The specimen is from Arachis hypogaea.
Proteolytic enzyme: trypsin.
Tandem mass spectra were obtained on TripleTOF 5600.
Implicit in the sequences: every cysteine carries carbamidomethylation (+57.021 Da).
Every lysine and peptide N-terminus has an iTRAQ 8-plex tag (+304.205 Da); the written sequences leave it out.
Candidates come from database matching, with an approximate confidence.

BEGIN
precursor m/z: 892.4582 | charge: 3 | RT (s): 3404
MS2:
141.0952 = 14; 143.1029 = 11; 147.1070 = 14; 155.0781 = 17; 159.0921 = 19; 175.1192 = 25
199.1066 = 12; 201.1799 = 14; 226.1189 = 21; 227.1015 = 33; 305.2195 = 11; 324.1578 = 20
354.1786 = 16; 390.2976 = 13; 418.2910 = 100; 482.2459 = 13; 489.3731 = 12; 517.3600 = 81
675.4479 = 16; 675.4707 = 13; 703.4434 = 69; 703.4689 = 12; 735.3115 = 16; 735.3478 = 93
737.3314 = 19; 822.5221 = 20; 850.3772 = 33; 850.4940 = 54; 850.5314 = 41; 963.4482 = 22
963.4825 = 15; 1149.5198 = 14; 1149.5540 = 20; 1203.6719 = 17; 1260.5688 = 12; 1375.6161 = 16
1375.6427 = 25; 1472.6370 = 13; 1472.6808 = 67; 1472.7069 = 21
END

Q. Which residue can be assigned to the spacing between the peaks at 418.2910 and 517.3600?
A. The peaks are 99.0690 apart, matching valine (V) with residue mass 99.0684.

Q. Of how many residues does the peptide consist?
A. Its length is 21 residues.

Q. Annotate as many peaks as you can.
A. 175.1192 y1 +R, 735.3478 y7, 850.3772 y8 +D, 963.4482 y9 +L, 1149.5198 y10 +W, 1375.6427 y12 +PE, 1472.6808 y13 +P, 418.2910 b1 +L, 517.3600 b2 +V, 703.4434 b3 +W, 1203.6719 b8, 1260.5688 y11-18, 390.2976 a1, 489.3731 a2, 675.4479 a3, 199.1066 internal PE-28, 226.1189 internal QP, 227.1015 internal PE, 354.1786 internal PGAQ, 159.0921 imm. W

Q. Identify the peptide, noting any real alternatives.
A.
1) LVWFPGAQPPEWLDGSMIGDR, almost certain, 99%